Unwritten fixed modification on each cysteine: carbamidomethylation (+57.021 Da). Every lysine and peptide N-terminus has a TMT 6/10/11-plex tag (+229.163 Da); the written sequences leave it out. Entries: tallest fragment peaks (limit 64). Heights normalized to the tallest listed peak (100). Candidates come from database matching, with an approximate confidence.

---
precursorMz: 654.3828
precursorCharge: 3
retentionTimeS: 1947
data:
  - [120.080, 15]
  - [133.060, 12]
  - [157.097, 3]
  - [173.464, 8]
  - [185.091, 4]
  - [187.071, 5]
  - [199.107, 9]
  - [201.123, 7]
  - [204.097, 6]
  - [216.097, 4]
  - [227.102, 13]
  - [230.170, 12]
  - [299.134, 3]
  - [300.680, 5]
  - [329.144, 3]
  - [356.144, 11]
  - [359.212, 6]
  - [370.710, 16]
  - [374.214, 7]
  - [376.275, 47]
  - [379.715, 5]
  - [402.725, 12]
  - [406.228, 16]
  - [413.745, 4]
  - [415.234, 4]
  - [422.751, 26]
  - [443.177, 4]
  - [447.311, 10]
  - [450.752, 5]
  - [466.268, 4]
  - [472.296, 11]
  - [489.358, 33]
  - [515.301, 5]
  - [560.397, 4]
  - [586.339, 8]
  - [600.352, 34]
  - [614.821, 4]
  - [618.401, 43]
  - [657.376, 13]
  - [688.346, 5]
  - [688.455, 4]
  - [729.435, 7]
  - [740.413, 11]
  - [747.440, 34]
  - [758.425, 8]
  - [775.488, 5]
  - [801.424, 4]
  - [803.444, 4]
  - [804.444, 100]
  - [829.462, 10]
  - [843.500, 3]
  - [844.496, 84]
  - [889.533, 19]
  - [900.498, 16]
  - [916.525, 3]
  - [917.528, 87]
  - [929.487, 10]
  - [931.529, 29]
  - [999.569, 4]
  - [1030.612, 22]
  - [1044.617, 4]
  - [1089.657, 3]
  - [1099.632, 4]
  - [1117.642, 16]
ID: EIQFGLLSPEEIK
Confidence in the match: 99%
Modified residues: only the fixed ones; Theoretical neutral mass: 1960.1287 Da; Mass error: -1.1 ppm; Bonds covered: 11 of 12; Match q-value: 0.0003; Taxon: Chaetomium thermophilum; Neutral mass: 1960.127 Da; Residues whose order the peaks leave open: F4-G5
Fragment assignments:
m/z 376.275: y1
m/z 489.358: y2
m/z 618.401: y3
m/z 747.440: y4
m/z 844.496: y5
m/z 422.751: y5²⁺
m/z 931.529: y6
m/z 466.268: y6²⁺
m/z 1044.617: y7
m/z 359.212: b1
m/z 472.296: b2
m/z 600.352: b3
m/z 804.444: b5
m/z 917.528: b6
m/z 1030.612: b7
m/z 1117.642: b8
m/z 729.435: y4-H2O
m/z 413.745: y5-H2O²⁺
m/z 900.498: b6-NH3
m/z 1099.632: b8-H2O
m/z 889.533: a6
m/z 157.097: internal-SP-CO
m/z 185.091: internal-SP
m/z 199.107: internal-PE-CO
m/z 201.123: internal-LS
m/z 227.102: internal-PE
m/z 356.144: internal-PEE
m/z 443.177: internal-SPEE
m/z 120.080: imm F
m/z 230.170: cleaved tag

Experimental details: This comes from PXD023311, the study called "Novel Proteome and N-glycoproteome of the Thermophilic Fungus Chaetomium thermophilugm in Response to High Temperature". organism=Thermochaetoides thermophila. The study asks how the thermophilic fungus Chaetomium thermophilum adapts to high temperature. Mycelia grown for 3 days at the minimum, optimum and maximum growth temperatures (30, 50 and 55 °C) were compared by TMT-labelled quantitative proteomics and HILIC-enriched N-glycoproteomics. Experimental condition: strain: CGMCC 3.17990; material: mycelium; medium: CCM medium; time: 3 days growth; temperature: 30, 50 and 55 °C mixed in one TMT set; fraction: 18. The digesting enzyme was trypsin. Instrument used: Q Exactive Plus. Fragmentation used: HCD.